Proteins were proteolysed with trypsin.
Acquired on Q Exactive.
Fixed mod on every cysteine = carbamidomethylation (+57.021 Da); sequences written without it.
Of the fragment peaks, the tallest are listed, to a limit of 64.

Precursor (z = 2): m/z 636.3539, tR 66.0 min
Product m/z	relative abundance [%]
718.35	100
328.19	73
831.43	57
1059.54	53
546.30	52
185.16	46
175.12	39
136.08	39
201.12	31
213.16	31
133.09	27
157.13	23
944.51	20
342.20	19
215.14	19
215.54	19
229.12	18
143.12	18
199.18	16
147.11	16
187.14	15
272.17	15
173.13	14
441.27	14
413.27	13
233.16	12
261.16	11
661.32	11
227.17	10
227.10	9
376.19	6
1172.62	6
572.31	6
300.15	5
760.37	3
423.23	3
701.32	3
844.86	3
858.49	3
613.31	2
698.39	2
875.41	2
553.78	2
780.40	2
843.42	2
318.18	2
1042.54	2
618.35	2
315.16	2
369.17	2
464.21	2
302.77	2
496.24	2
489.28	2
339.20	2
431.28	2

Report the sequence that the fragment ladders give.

Charge 2+ and m/z 636.3539 put the neutral mass of the precursor at 1270.693 Da.

y ladder as read from the C-terminus, with water plus a proton (19.018) as the base:
y1 175.12: +156.10 = R
y3 376.19: +201.07 = possibly N + S (order not shown)
y4 489.28: +113.09 = L/I
y5 546.30: +57.02 = G
y6 661.32: +115.02 = D
y7 718.35: +57.03 = G
y8 831.43: +113.08 = L/I
y9 944.51: +113.08 = L/I
y10 1059.54: +115.03 = D
y11 1172.62: +113.08 = L/I
From the final y ion to the whole peptide (MH+): 99.08 = V

Here is the b series, read from the N-terminus and starting from a proton (1.007):
b2 213.16: +212.15 = possibly L/I + V (order not shown)
b3 328.19: +115.03 = D
b4 441.27: +113.08 = L/I

What the steps support is VLDLLGDGL<201.07>R; they leave the rest open. L stands for leucine or isoleucine, which have the same mass.

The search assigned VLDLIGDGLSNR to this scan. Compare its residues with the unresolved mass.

- SN: calculated 201.075, observed 201.07
Total: 1270.688 Da calculated, 1270.693 Da from the precursor.

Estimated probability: 0.99
Labelled peaks:
173.13	int(LS-CO)
175.12	y1
185.16	a2
199.18	int(LI-CO)
201.12	int(LS)
213.16	b2
227.17	int(LI)
229.12	int(LD)
315.16	int(LSN)
328.19	b3
342.20	int(LDL)
376.19	y3
413.27	a4
441.27	b4
489.28	y4
546.30	y5
661.32	y6
701.32	y7-NH3
718.35	y7
831.43	y8
944.51	y9
1059.54	y10
1172.62	y11